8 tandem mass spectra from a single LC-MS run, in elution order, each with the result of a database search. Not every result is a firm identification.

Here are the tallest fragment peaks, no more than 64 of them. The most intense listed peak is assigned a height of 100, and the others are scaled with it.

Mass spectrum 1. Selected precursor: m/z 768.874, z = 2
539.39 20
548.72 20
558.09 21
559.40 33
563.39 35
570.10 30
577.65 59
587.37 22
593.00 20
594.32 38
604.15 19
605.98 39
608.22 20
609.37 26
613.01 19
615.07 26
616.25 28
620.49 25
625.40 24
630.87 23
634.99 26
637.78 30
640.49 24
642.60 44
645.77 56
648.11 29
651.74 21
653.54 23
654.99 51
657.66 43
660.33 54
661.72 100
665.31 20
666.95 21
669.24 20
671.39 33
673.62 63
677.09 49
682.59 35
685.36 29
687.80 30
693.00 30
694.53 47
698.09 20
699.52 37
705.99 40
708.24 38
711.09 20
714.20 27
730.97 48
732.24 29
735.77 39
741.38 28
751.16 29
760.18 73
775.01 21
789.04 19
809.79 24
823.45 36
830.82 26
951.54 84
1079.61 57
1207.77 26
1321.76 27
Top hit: SQNQKQEFD[+57.0215]SIR
Conf.: weak, 55%
Runners-up: SQNQKQE[+57.0215]FDSIR (very weak, 15%); another sequence or form (very weak, 30%)
Explained peaks for the leading candidate:
661.72,y10++
694.53,y5+
760.18,p-H2O++
823.45,y6+
951.54,y7+
1079.61,y8+
1207.77,y9+
1321.76,y10+

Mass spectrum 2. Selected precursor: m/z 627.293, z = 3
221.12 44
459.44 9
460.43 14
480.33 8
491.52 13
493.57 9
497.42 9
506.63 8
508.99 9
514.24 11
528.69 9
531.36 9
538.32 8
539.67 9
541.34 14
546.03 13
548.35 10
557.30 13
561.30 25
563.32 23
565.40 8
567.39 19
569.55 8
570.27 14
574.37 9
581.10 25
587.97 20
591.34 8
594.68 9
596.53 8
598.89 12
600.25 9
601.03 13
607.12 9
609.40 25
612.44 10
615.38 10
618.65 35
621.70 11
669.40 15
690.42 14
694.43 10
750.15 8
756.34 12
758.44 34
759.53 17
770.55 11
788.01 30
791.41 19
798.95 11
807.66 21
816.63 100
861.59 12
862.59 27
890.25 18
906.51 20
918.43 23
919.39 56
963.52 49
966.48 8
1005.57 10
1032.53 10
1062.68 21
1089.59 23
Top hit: TFDETSHVTATETVE[+57.0215]R
Conf.: moderate, 70%
Runners-up: another sequence or form (very weak, 30%)
Explained peaks:
221.12,a2+
459.44,b8++
460.43,y3+
506.63,y13+++
561.30,y4+
600.25,y10++
621.70,p-H2O+++
690.42,y5+
694.43,y12++
750.15,y13-H2O++
758.44,y13++
791.41,y6+
816.63,y14++
862.59,y7+
890.25,y15++
963.52,y8+
1062.68,y9+
1089.59,b10+

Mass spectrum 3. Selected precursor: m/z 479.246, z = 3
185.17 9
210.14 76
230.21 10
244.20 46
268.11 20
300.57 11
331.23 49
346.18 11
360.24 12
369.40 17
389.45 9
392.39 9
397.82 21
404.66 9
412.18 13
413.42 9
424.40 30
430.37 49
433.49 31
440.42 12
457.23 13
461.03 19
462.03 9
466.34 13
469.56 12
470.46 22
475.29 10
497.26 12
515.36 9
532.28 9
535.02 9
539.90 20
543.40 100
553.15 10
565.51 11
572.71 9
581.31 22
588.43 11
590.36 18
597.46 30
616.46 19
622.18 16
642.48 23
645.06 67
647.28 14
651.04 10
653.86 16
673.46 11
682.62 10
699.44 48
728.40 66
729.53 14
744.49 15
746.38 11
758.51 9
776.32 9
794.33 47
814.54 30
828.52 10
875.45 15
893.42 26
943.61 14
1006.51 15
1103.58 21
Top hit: FGKC[+57.0215]EN[+0.9840]GVLVSPK
Conf.: very strong, 99%
Mods: carbamidomethylation on C4 and deamidation on N6 | Bonds covered: 11 of 12 | Residues the ladder does not order: P12-K13
Explained peaks:
244.20,y2+
331.23,y3+
360.24,b6-H2O++
369.40,b6++
397.82,b7++
430.37,y4+
475.29,b4-H2O+
543.40,y5+
616.46,y11++
642.48,y6+
645.06,y12++
699.44,y7+
776.32,b7-H2O+
794.33,b7+
814.54,y8+
875.45,b8-H2O+
893.42,b8+
943.61,y9+
1006.51,b9+
1103.58,y10+

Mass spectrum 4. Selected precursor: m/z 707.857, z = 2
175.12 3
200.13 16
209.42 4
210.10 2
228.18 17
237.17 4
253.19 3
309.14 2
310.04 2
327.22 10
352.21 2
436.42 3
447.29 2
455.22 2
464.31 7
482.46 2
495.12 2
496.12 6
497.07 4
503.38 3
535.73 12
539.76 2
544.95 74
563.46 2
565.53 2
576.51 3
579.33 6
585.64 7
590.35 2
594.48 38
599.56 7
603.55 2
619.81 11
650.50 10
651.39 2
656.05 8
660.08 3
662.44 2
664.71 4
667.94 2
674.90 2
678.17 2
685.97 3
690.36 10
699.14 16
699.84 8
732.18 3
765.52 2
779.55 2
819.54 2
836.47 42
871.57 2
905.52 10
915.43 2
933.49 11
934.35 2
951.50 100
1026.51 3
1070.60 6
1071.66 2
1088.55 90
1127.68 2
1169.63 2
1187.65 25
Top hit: NIVHN[+0.9840]GEFNTIR
Conf.: very strong, 99%
Mods: deamidation on N5 | Bonds covered: 9 of 11 | Residues the ladder does not order: N1-I2, T10-I11
Explained peaks:
175.12,y1+
200.13,a2+
228.18,b2+
309.14,b3-H2O+
327.22,b3+
436.42,a4+
447.29,b4-NH3+
464.31,b4+
503.38,y4+
535.73,y9-H2O++
544.95,y9++
579.33,b5+
594.48,y10++
650.50,y5+
651.39,y5+ 13C
699.14,p-H2O++
699.84,p-NH3++
765.52,b7+
779.55,y6+
836.47,y7+
933.49,y8-H2O+
934.35,y8-H2O+ 13C
951.50,y8+
1026.51,b9+
1070.60,y9-H2O+
1071.66,y9-H2O+ 13C
1088.55,y9+
1169.63,y10-H2O+
1187.65,y10+

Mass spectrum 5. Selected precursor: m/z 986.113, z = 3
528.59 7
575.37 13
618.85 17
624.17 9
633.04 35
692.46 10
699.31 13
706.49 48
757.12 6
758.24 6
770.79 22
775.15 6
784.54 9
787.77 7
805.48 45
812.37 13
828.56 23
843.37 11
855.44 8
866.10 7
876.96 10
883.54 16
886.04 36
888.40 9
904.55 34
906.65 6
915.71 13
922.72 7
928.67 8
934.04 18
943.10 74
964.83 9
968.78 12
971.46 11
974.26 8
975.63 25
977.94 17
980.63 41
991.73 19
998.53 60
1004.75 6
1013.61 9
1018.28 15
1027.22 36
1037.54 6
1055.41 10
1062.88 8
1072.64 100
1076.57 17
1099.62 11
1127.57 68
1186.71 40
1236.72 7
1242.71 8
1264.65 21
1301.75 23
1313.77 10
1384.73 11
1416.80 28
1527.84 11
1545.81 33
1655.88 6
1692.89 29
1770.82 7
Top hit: ARDNAGNIADEHFQ[+0.9840]DDNPAVVMANSGAR
Conf.: very strong, 98%
Mods: deamidation on Q14 | Bonds covered: 16 of 27 | Residues the ladder does not order: A1-N7, A23-R28
Explained peaks:
575.37,y6+
633.04,b12++
692.46,y19+++
699.31,b7+
706.49,y7+
770.79,b14++
784.54,a8+
805.48,y8+
812.37,b8+
828.56,b15++
876.96,b16-H2O++
883.54,b9+
886.04,b16++
904.55,y9+
906.65,y17-H2O++
915.71,y17++
934.04,b17-H2O++
943.10,b17++
975.63,y10+
991.73,b18++
998.53,b10+
1018.28,b19-H2O++
1027.22,b19++
1037.54,y19++
1072.64,y11+
1076.57,b20++
1099.62,a11+
1127.57,b11+
1186.71,y12+
1236.72,a12+
1264.65,b12+
1301.75,y13+
1416.80,y14+
1545.81,y15+
1655.88,b15+
1692.89,y16+
1770.82,b16+

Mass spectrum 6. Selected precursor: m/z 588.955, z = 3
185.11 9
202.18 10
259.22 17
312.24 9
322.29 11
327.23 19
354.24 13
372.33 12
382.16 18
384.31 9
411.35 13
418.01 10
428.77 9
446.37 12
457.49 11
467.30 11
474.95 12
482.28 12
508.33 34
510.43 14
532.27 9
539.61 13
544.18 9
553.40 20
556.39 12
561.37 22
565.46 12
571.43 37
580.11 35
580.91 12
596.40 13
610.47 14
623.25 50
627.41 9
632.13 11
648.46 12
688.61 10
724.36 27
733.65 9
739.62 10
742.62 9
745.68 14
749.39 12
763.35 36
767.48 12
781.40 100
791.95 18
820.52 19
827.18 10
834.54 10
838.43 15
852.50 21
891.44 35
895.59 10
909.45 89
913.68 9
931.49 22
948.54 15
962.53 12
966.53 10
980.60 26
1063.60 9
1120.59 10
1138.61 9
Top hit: SNGLLAAGTAGAGTDGEFR
Conf.: very strong, 99%
Mods: none | Bonds covered: 13 of 18 | Residues the ladder does not order: S1-N2, L5-A6, G8-T9, G16-E17, F18-R19
Explained peaks:
185.11,b2-NH3+
202.18,b2+
259.22,b3+
312.24,y5++
322.29,y2+
354.24,b4-H2O+
372.33,b4+
384.31,b9-H2O++
428.77,b10++
457.49,b11++
467.30,b5-H2O+
508.33,y4+
556.39,b6+
623.25,y5+
627.41,b7+
724.36,y6+
763.35,y7-H2O+
767.48,b9-H2O+
781.40,y7+
852.50,y8+
909.45,y9+
966.53,b12-H2O+
980.60,y10+
1138.61,y12+

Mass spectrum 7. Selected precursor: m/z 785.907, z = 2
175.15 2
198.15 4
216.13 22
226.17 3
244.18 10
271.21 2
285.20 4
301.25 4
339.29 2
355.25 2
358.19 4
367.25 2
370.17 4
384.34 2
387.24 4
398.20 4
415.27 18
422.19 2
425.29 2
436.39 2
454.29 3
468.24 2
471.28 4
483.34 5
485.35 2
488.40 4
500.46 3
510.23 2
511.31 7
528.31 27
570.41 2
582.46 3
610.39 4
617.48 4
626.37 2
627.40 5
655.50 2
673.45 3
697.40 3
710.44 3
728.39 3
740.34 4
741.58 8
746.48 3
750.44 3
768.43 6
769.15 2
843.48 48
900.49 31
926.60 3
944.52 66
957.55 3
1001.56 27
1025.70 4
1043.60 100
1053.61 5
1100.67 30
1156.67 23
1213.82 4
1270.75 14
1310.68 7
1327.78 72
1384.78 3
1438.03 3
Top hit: [+57.0215]-SVGNIVTPEEAIER
Conf.: very weak, 35%
Runners-up: another sequence or form (moderate, 65%)
Explained peaks:
175.15,y1+
216.13,a2+
226.17,b2-H2O+
244.18,b2+
301.25,b3+
387.24,a4+
398.20,b4-NH3+
415.27,b4+
471.28,y4-NH3+
488.40,y4+
500.46,a5+
510.23,b5-H2O+
511.31,b5-NH3+
528.31,b5+
610.39,b6-NH3+
617.48,y5+
627.40,b6+
710.44,b7-H2O+
746.48,y6+
843.48,y7+
944.52,y8+
1043.60,y9+
1156.67,y10+
1270.75,y11+
1310.68,y12-NH3+
1327.78,y12+

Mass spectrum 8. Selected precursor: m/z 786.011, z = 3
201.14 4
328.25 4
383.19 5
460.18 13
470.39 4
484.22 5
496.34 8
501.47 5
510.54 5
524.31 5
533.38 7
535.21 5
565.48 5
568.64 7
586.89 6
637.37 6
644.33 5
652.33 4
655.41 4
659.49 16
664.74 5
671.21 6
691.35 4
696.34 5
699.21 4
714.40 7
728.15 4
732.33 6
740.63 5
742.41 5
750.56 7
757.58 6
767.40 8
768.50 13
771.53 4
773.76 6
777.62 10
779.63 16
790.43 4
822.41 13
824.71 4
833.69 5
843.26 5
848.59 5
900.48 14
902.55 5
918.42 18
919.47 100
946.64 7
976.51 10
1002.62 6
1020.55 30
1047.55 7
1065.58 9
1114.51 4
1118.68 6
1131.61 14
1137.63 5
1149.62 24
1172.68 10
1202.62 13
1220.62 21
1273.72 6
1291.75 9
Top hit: QVD[+57.0215]TC[+57.0215]AGEFAAETPYYYSAR
Conf.: weak, 40%
Runners-up: [+57.0215]-QVDTC[+57.0215]AGEFAAETPYYYSAR (very weak, 30%); another sequence or form (very weak, 30%)
Explained peaks for the leading candidate:
383.19,b3-NH3+
460.18,y7++ or b8++
496.34,y4+
644.33,b5-NH3+
659.49,y5+
714.40,b6-H2O+
732.33,b6+
822.41,y6+
848.59,y15++
900.48,b8-H2O+
902.55,y7-NH3+
918.42,b8+
919.47,y7+
1002.62,y8-H2O+
1020.55,y8+
1065.58,b9+
1114.51,y19++
1131.61,y9-H2O+
1149.62,y9+
1202.62,y10-H2O+
1220.62,y10+
1291.75,y11+

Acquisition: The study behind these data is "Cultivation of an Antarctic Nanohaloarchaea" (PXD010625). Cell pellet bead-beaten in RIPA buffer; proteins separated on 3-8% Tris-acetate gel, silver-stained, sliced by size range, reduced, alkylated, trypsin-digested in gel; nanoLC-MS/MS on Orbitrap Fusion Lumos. Experimental condition: run type: fraction series; organism: Candidatus Nanohaloarchaeum antarcticus with Halorubrum lacusprofundi (enrichment co-culture); material: cells (whole cell protein extract); extract: SDS-PAGE gel slice, in-gel trypsin digest; fraction: gel slice 175-315 kDa. Enzyme used for proteolysis: trypsin. Spectra were acquired on Orbitrap Fusion Lumos. Fragment masses are of low resolution, good to about 0.5 m/z.